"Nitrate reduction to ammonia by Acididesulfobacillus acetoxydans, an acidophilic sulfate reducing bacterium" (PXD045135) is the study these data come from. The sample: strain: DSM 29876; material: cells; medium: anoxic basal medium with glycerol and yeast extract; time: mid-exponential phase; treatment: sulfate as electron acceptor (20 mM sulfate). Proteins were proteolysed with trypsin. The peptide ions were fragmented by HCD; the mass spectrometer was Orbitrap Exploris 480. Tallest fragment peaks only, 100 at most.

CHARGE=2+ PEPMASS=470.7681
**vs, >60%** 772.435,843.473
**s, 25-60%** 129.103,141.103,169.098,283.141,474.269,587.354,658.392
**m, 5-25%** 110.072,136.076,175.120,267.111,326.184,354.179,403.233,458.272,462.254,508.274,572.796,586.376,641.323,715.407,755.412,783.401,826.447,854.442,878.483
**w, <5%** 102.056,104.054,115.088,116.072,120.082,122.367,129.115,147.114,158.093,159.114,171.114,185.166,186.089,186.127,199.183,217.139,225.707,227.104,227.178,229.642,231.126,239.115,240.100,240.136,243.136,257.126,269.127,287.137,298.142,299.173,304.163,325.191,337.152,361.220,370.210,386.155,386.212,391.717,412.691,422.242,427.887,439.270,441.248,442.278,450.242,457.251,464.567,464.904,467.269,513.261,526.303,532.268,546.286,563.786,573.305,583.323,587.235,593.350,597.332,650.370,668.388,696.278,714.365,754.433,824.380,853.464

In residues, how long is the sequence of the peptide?
9 amino acid residues.

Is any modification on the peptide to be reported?
None to report.

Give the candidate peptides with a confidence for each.
PANALAVER
Match confidence: 0.99

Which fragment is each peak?
ion	m/z
y7	772.44
y8	843.47
a2	141.10
y4	474.27
y5	587.35
b2	169.10
y6	658.39
b3	283.14
y1	175.12
b4	354.18
parent-17(2+)	462.25
y3	403.23
y8-17	826.45
a4	326.18
y7-17	755.41
a5	439.27
int. AN	186.09
y2	304.16
y2-17	287.14
y8(2+)	422.24
y1-17	158.09
imm(E)	102.06
int. ANA	257.13
b5	467.27
int. ANAL	370.21
b4-17	337.15
b5-17	450.24
int. AV	171.11
imm(R)	129.12
int. NAL	299.17